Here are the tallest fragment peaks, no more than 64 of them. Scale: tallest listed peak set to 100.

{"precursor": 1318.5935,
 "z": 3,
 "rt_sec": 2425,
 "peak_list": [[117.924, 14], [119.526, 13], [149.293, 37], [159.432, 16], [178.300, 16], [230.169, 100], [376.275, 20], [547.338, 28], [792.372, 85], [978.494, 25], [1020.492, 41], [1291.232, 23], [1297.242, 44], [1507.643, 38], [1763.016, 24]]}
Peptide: (tmt)-GGTMTDLDEQDDESM(ox)ETTGK(tmt)DEDENSTGNK(tmt) with an M+1 precursor
Estimated confidence: 0.60
Alternative assignments: anything else 0.40
Observed mass: 3952.759 Da (M+1 peak)
Fragment assignments:
  230.17 whole tag
  376.28 y1
  547.34 y3
  792.37 b6
  978.49 y7
  1020.49 b8
  1507.64 b12

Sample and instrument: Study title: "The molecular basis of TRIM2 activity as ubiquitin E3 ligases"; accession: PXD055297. Species in the dataset: Homo sapiens and Mus musculus. Recorded for this sample: method: TMT isobaric labelling, high pH reversed-phase fractionation, nanoLC-MS/MS DDA; fraction: fraction 3. The protease used was trypsin. Fragmentation was carried out by HCD.